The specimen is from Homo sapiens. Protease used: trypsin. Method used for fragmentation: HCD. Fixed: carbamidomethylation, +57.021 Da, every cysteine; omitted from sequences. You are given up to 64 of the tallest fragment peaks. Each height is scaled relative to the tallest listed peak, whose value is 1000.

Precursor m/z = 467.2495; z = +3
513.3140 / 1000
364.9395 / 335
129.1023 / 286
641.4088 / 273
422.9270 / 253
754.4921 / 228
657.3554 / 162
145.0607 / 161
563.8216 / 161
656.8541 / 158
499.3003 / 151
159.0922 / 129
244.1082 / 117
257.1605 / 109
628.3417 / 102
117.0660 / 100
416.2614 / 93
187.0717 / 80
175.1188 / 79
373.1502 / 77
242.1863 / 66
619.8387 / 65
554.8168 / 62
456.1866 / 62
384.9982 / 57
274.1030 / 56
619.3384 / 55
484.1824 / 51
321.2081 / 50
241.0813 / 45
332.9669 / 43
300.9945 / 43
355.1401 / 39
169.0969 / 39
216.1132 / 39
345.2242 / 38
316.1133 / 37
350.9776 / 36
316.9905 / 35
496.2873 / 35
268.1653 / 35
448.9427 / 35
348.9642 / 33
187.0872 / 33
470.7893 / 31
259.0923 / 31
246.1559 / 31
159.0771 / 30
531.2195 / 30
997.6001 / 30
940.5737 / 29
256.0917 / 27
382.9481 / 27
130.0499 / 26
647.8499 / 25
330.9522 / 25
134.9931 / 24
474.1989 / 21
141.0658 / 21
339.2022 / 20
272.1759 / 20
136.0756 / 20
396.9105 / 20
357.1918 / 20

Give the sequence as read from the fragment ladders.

With m/z 467.2495 and charge 3+, the precursor has a neutral mass of 1398.727 Da.

Here is the y series, read from the C-terminus and starting from water plus a proton (19.018):
y1 175.1188: +156.1010 = R
y2 246.1559: +71.0371 = A
y3 345.2242: +99.0683 = V
y4 416.2614: +71.0372 = A
y5 513.3140: +97.0526 = P
y6 641.4088: +128.0948 = K
y7 754.4921: +113.0833 = L/I
y8 940.5737: +186.0816 = W
y9 997.6001: +57.0264 = G
Interval from the last y ion to the full peptide (MH+): 402.13 = a gap that this step does not resolve

The b series is read from the N-terminus and starts from a proton (1.007):
b2 145.0607: +144.0534 = possibly G + S (order not shown)
b3 274.1030: +129.0423 = E

Joining the ladders at b 274.1030 and y 997.6001: 129.04 = E

Together the steps give {144.0534}EEGWLKPAVAR, with each open stretch written as its mass. Any L could be I.

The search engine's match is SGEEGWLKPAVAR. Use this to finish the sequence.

144.0534: SG, 144.053 by calculation
Calculated mass 1398.726 Da; observed 1398.727 Da.

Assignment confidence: 0.99
Ion assignments: a2 (117.07); b2 (145.06); int. GE-CO (159.08); immonium W (159.09); int. PA (169.10); y1 (175.12); int. GE (187.07); int. GW-CO (216.11); int. EE-H2O (241.08); int. LK (242.19); int. GW (244.11); y2 (246.16); b3-H2O (256.09); y5^2 (257.16); int. EE (259.09); int. PAV (268.17); b3 (274.10); int. GEE (316.11); y6^2 (321.21); int. PAVA (339.20); y3 (345.22); int. EGW-H2O (355.14); int. GWL (357.19); int. EGW (373.15); y4 (416.26); y8^2 (470.79); y5-NH3 (496.29); y9^2 (499.30); y5 (513.31); y10-H2O^2 (554.82); y10^2 (563.82); y11-H2O^2 (619.34); y11-H2O^2 13C (619.84); y11^2 (628.34); y6 (641.41); y12-H2O^2 (647.85); y12^2 (656.85); y12^2 13C (657.36); y7 (754.49); y8 (940.57); y9 (997.60)